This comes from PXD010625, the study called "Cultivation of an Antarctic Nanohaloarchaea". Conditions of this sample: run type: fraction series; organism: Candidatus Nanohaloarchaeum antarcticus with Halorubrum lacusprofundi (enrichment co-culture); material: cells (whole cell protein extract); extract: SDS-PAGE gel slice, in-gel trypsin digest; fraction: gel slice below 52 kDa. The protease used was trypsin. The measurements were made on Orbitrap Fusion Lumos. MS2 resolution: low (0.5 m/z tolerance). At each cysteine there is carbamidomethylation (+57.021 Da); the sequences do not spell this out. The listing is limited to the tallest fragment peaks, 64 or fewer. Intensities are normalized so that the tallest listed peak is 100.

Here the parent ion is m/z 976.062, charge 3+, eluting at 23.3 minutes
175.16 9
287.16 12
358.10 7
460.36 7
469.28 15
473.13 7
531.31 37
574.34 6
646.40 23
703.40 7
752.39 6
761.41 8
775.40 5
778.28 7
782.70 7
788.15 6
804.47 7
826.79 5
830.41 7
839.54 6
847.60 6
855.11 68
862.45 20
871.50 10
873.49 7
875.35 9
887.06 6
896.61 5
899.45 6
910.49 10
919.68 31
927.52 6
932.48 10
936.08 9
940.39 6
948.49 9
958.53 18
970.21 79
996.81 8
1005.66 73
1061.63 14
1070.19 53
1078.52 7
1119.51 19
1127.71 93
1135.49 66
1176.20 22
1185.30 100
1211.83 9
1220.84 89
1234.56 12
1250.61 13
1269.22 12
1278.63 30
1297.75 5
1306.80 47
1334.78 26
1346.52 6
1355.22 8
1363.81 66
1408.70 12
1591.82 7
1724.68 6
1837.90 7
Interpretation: EAGGGDADDEATEGSRSADGSETDDAGLDR 0.99
Matched intensity: 71% | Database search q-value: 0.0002 | Measured neutral mass: 2925.164 Da
Fragment assignments: 175.16 y1+, 287.16 a4+, 460.36 y4+, 469.28 b6-H2O+, 531.31 y5+, 646.40 y6+, 752.39 y22+++, 761.41 y7+, 855.11 y17++, 862.45 y8+, 871.50 y26+++, 896.61 b19++, 899.45 b10-H2O+, 910.49 y18-H2O++, 919.68 y18++, 1005.66 y20++, 1070.19 y21++, 1078.52 y10+, 1127.71 y22++, 1135.49 y11+, 1176.20 y23-H2O++, 1185.30 y23++, 1211.83 y24-H2O++, 1220.84 y24++, 1250.61 y12+, 1269.22 y25-H2O++, 1297.75 y26-H2O++, 1306.80 y26++, 1363.81 y28++, 1408.70 y14+, 1837.90 y18+